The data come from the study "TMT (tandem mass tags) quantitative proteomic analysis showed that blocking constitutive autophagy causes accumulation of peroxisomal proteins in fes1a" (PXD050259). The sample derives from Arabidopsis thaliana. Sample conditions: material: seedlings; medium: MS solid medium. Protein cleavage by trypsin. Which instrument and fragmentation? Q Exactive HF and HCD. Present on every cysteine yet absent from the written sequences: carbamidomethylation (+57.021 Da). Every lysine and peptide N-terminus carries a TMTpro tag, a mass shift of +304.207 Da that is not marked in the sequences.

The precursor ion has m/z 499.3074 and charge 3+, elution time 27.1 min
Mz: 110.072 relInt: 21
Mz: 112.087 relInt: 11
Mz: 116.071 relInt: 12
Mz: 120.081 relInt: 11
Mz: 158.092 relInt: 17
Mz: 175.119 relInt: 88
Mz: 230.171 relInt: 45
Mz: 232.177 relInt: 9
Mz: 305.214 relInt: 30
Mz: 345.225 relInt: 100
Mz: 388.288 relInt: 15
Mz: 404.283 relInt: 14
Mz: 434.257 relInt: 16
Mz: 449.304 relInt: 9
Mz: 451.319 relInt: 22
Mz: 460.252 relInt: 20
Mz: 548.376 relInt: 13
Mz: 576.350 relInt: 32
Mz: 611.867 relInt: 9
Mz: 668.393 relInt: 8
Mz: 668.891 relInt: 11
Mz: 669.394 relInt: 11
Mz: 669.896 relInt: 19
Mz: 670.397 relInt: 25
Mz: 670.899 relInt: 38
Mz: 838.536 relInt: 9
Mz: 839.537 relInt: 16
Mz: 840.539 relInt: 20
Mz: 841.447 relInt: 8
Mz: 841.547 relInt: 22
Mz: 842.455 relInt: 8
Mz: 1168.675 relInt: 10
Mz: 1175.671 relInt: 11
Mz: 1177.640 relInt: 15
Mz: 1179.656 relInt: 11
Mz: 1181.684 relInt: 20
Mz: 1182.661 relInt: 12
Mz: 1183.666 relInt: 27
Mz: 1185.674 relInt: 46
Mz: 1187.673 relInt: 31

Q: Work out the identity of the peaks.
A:
y1 +R	175.119
y3 +AV	345.225
y4 +D	460.252
b1 +V	404.283
b5^2	576.350
b6^2 +A	611.867
y1-NH3	158.092
immonium R-NH3	112.087
tag ion	305.214

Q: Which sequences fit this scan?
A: VKAEDAVR (almost certain)

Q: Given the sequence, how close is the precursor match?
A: Against the calculated m/z of 499.3078, the error is -0.8 ppm.

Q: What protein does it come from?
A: Mitochondrial proton/calcium exchanger protein (LETM1, F4J9G6), residues 480 to 487 (other genes whose proteins hold it: 3).

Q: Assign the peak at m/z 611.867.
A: The annotation at m/z 611.867 is b6^2, which stands for the first 6 residues (VKAEDA), charge 2+.

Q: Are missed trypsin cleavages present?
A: 1 missed, following K2.